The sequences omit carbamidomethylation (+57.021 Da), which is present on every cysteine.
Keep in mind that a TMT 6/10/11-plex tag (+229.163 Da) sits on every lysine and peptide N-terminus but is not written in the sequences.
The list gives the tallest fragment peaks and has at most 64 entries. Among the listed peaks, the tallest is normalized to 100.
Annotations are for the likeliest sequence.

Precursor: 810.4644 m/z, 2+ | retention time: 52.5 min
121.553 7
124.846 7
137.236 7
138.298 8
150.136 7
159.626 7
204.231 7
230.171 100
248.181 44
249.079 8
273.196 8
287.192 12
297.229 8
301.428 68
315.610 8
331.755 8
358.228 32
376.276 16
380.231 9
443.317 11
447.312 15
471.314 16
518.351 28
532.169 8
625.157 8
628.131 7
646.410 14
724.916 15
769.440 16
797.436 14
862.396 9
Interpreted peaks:
- tag ion, 230.171
- b1, 287.192
- b2, 358.228
- y1, 376.276
- a3, 443.317
- y2, 447.312
- b3, 471.314
- y3, 518.351
- y4, 646.410
- b6-CH4SO, 797.436
Peptide: GALM[+15.9949]NEIQAAK (high, 99%)
Modifications: oxidation on M4 | Elemental formula: C64[13C]8H124N16[15N]2O21S | Theoretical neutral mass: 1618.9118 Da | Precursor error: +1.5 ppm | Matched intensity: 48% | Bonds covered: 7 of 10 | Protein match: Isoform 3 of Rab GTPase-activating protein 1-like (Rabgap1l, A6H6A9-3) | Protein positions: 327-337 | Observed mass: 1618.914 Da | Order not shown by the fragments: M4-I7

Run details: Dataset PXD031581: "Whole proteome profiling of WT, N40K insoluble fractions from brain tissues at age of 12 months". Species: Mus musculus. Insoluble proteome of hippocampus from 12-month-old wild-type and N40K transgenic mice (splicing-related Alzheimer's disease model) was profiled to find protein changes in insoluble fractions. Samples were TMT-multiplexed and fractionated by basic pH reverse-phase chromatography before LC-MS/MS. Recorded for this sample: run type: fraction series; material: hippocampus; time: 12 months of age; extract: RIPA-insoluble fraction (8 M urea, 2% SDS); tmt mix: wild type and N40K transgenic; fraction: 15. The protease used was trypsin. Data were collected with HCD fragmentation on Q Exactive HF.